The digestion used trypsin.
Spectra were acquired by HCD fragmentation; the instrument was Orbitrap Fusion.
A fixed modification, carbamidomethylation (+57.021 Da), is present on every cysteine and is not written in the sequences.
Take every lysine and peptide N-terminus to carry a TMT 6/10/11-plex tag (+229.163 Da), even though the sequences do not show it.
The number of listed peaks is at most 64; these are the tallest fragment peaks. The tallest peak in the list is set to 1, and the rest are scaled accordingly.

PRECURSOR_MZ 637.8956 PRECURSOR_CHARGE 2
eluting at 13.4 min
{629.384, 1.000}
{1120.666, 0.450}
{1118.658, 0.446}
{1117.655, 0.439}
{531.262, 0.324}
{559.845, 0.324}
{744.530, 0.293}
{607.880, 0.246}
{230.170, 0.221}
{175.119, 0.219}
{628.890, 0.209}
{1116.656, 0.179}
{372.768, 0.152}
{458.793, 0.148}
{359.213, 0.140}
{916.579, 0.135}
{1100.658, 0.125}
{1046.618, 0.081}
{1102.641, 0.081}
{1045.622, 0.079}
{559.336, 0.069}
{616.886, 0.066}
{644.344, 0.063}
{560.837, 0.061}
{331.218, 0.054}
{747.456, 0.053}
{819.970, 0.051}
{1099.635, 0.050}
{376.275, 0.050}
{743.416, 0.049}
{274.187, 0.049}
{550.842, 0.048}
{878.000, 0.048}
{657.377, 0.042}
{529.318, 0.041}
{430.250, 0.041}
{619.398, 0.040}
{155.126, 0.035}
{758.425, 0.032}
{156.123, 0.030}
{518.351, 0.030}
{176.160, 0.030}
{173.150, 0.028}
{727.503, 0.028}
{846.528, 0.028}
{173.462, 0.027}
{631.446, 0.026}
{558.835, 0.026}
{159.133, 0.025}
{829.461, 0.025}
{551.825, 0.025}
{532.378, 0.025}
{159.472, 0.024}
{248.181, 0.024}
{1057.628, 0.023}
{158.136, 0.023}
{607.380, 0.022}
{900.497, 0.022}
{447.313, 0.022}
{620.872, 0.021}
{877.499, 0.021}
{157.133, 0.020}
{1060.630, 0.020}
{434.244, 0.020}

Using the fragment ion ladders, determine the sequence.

For the precursor at m/z 637.8956 in charge state 2+, the neutral mass is 1273.777 Da.

The y ladder begins at 19.018 (water plus a proton) and is read from the C-terminus:
y1 175.119: +156.101 = R
y2 532.378: +357.259 = K(+229.16)
y3 631.446: +99.068 = V
y4 744.530: +113.084 = L/I
y6 916.579: +172.049 = a gap (could be D + G, in either order)
MH+ exceeds the last y ion by 358.20, corresponding to E with the terminal +229.16

The b ions, taken from the N-terminus, build up from a proton (1.007):
b1 359.213: +358.206 = E with the terminal +229.16
b3 531.262: +172.049 = a gap (could be D + G, in either order)
b4 644.344: +113.082 = L/I
b5 743.416: +99.072 = V
Delta (MH+ - H2O - last b): 513.36 = a gap (could be K(+229.16) + R, in either order)

Combined: E{172.049}LVKR. These steps give only the mass of each gap. L stands for leucine or isoleucine, which have the same mass.

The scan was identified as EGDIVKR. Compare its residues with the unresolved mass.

- GD: calculated 172.048, observed 172.049
Whole peptide: calculated 1273.776 Da, measured 1273.777.

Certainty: high, 98%
Assigned peaks: [(175.119, "y1"), (532.378, "y2"), (631.446, "y3"), (744.530, "y4"), (372.768, "y4^2"), (916.579, "y6"), (458.793, "y6^2"), (359.213, "b1"), (531.262, "b3"), (644.344, "b4"), (743.416, "b5"), (550.842, "b6^2"), (727.503, "y4-NH3"), (331.218, "a1"), (628.890, "parent-H2O^2"), (629.384, "parent-NH3^2"), (230.170, "whole tag")]
Looks chimeric with: EAVQTAAK (2+, m/z 638.39): y1 376.275, b2 430.250, y2 447.313, y3 518.351, b3 529.318, y4 619.398, b4 657.377, y5 747.456, b5 758.425, b6 829.461, y6 846.528, b7 900.497